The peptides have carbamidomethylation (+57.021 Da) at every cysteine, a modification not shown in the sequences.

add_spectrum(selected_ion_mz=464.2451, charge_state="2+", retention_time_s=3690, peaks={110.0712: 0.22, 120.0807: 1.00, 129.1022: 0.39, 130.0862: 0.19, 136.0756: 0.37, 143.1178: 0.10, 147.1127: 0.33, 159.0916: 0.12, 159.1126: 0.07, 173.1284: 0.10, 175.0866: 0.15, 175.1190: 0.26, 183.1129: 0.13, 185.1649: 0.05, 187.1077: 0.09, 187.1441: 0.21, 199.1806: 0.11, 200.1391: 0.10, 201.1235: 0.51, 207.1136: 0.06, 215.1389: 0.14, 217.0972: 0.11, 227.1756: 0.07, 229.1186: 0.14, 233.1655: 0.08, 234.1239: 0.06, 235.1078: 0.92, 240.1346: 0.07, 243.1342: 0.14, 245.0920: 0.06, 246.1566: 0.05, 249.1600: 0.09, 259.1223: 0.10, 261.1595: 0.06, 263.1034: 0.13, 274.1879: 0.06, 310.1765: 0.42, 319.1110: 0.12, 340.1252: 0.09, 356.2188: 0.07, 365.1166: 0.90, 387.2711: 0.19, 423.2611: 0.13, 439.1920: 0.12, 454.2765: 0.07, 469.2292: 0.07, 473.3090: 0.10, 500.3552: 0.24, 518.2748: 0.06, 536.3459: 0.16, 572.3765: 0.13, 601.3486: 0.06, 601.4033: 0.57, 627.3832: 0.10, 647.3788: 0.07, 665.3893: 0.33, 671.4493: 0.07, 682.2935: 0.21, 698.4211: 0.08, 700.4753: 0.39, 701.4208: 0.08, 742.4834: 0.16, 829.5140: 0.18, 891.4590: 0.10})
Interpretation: DFELIYK (prob. 0.99)
Chemical formula: C45H66N8O13
Monoisotopic mass: 926.4749 Da
Precursor mass error: +0.8 ppm
Bond coverage: 5 of 6
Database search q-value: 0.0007
Order not shown by the fragments: D1-F2
Fragment annotation: 120.0807 is F immonium; 235.1078 is a2; 310.1765 is y2; 129.1022 is y1-H2O; 136.0756 is Y immonium; 147.1127 is y1; 665.3893 is y5; 130.0862 is y1-NH3; 536.3459 is y4; 263.1034 is b2; 423.2611 is y3; 356.2188 is internal-ELI; 647.3788 is y5-H2O; 245.0920 is b2-H2O

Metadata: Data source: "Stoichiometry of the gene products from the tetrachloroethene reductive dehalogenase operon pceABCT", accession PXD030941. The sample was digested using trypsin. Note that the instrument was Orbitrap Exploris 480.